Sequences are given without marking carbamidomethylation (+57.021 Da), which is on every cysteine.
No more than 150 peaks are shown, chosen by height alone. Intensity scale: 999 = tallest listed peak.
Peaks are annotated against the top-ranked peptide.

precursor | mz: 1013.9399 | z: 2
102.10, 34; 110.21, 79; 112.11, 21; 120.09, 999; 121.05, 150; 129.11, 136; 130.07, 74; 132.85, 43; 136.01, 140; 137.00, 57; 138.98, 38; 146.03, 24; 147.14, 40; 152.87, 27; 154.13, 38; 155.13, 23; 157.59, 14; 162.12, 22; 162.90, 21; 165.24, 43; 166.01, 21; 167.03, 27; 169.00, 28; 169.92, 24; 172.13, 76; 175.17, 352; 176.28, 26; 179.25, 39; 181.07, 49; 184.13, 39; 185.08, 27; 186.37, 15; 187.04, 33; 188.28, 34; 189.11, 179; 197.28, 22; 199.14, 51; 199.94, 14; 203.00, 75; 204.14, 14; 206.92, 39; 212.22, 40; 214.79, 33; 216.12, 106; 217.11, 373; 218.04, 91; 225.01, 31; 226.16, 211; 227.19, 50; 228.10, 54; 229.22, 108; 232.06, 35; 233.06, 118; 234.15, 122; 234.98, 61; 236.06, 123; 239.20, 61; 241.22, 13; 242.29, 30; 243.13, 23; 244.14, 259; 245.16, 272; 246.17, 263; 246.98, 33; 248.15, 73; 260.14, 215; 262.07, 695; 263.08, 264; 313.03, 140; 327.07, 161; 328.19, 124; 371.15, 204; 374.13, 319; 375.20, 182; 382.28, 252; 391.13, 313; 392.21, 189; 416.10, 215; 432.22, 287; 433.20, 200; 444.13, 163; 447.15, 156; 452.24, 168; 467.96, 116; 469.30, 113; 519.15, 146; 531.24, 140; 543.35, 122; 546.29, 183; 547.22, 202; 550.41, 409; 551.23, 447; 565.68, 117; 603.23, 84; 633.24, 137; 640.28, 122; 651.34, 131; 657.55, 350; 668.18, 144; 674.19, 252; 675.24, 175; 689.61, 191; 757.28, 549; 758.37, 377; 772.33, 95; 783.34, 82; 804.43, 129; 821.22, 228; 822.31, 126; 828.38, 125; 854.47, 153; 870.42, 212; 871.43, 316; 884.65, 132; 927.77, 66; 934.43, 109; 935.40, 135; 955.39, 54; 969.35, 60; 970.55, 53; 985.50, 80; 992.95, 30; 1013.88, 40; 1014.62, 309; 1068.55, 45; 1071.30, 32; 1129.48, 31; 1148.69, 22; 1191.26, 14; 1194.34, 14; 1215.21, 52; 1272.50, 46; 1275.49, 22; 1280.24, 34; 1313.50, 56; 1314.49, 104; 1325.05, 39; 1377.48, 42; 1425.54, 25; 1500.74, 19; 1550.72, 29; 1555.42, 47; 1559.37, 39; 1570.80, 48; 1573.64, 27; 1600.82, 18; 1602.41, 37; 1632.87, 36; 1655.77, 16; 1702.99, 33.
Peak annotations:
mz,ion
175.17,y1
228.10,y2-18
234.15,a2
244.14,b2-18
245.16,b2-17
246.17,y2
262.07,b2
374.13,b3-17
391.13,b3
432.22,y3
546.29,y4
633.24,b6-17
674.19,y5
821.22,y6
822.31,y6+i
934.43,y7
Proposed peptide: FNESGDPSCVIM[+15.9949]QNWAR [99%]
Mods: oxidation on M12 | Elemental formula: C85H127N25O29S2 | Calculated mass: 2025.8673 Da | Share of listed intensity explained: 22% | Stretches of unproven order: F1-N2, S4-V10

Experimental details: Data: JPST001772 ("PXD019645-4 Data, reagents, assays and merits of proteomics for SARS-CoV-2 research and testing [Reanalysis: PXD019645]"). The proteins were cleaved with trypsin. The instrument was Orbitrap Fusion Lumos. The fragment scans are low resolution (about ±0.5 m/z).